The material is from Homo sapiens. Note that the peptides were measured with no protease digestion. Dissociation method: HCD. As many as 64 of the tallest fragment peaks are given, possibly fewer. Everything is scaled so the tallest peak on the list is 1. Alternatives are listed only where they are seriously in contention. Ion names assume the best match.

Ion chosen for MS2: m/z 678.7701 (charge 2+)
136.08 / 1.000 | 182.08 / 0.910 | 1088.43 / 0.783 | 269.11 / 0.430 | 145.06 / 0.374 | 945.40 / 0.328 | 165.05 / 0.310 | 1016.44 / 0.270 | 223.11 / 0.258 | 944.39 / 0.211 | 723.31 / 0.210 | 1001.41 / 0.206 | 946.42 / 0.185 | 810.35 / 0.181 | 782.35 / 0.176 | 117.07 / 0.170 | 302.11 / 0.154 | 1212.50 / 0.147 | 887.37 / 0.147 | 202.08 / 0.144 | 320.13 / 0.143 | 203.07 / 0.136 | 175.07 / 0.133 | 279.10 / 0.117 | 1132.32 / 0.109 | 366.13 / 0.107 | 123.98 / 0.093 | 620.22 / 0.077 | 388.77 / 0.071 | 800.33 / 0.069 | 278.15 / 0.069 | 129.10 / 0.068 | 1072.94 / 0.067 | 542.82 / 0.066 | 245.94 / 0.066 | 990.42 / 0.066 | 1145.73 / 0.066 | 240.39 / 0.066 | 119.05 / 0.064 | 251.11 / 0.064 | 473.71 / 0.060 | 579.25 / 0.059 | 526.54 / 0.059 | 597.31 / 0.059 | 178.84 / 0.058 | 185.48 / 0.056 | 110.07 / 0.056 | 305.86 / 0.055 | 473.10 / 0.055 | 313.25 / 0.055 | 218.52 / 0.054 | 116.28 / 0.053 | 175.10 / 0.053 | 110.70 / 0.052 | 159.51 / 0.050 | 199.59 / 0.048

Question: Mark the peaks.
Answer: 117.07 a2, 136.08 imm(Y), 145.06 b2, 175.07 internal-DS-CO, 182.08 y1, 202.08 b3, 203.07 internal-DS, 251.11 y2-H2O, 269.11 y2, 279.10 internal-YD, 366.13 y3-H2O, 723.31 b7, 1088.43 b10

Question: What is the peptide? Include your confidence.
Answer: SGGSYRDSYDSY [99%]

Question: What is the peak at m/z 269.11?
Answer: m/z 269.11 is y2: the last 2 residues (SY), charge 1+.

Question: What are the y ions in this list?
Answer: y1 and y2.